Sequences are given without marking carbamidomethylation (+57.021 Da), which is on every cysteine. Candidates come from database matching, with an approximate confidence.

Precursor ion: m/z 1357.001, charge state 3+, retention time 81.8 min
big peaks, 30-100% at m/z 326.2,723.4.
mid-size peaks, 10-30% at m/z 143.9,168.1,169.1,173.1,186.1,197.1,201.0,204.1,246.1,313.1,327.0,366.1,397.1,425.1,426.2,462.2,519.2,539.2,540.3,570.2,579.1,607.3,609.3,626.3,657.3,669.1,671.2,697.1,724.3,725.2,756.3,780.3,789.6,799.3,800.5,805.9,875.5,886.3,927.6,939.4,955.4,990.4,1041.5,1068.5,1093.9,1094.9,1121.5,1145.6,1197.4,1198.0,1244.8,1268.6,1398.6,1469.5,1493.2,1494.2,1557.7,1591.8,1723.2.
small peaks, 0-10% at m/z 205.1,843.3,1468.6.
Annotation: 173.1 (a2) | 201.0 (b2) | 246.1 (y2) | 397.1 (b4) | 607.3 (b6-H2O) | 609.3 (y6-NH3) | 626.3 (y6) | 723.4 (y7) | 724.3 (y7 iso1) | 939.4 (y9) | 1068.5 (y10) | 1093.9 (y20^2) | 1197.4 (y11) | 1268.6 (y12) | 1468.6 (y14) | 1591.8 (y29-H2O^2) | 1723.2 (y31^2)
What it could be:
1) SIPVEVDESEPYPSQLLKPLSEYSLAEESEPPAPDAR: 0.90
Modified residues: none
Monoisotopic mass: 4067.9739 Da
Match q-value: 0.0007
Residues the ladder does not order: S1-I2, P3-V4, E5-V6, D7-L17, K18-Y23, S24-L25, S29-E30, P32-D35, A36-R37

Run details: Digestion: trypsin. Method used for fragmentation: HCD. Fragment m/z values are accurate only to about 0.5.